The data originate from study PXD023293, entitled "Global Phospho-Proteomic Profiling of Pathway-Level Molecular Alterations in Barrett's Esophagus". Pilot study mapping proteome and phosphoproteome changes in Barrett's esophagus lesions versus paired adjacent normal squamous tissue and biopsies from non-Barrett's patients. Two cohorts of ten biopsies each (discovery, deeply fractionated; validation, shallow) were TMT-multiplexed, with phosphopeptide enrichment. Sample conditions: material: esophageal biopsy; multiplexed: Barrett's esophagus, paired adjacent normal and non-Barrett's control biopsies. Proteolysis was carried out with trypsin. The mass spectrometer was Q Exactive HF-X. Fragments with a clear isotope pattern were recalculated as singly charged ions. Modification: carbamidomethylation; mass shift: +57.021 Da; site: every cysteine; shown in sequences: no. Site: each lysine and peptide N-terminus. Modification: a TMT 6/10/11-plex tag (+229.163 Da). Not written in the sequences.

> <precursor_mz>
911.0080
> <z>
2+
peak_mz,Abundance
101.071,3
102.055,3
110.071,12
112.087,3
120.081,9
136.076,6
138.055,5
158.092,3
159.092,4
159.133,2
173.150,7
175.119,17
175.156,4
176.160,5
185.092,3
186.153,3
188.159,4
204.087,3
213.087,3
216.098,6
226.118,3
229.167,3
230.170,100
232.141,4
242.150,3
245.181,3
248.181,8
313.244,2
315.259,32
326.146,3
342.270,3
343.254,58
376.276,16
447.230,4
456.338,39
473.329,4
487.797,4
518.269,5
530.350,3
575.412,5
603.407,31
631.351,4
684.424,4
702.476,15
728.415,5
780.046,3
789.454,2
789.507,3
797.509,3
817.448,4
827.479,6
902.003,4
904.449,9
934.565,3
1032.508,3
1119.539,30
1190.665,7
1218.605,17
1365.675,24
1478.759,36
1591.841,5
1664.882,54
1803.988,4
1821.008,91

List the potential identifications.
ILFVSQGSEIASQGR - 99%

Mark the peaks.
* 101.071 = imm(Q)
* 102.055 = imm(E)
* 112.087 = imm(R-NH3)
* 120.081 = imm(F)
* 158.092 = y(1)-NH3
* 175.119 = y(1)
* 216.098 = int(SQ)
* 230.170 = intact tag
* 232.141 = y(2)
* 315.259 = a(1)
* 343.254 = b(1)
* 447.230 = y(4)
* 456.338 = b(2)
* 518.269 = y(5)
* 575.412 = a(3)
* 603.407 = b(3)
* 631.351 = y(6)
* 702.476 = b(4)
* 789.507 = b(5)
* 902.003 = prec-H2O 2+
* 904.449 = y(9)
* 1032.508 = y(10)
* 1119.539 = y(11)
* 1190.665 = b(9)
* 1218.605 = y(12)
* 1365.675 = y(13)
* 1478.759 = y(14)
* 1821.008 = prec

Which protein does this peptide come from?
Ufm1-specific protease 2 (UFSP2, Q9NUQ7), residues 370 to 384.

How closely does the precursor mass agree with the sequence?
From the calculated m/z, 911.0070, an error of +1.1 ppm follows.

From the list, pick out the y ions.
y1, y2, y4, y5, y6, y9, y10, y11, y12, y13 and y14.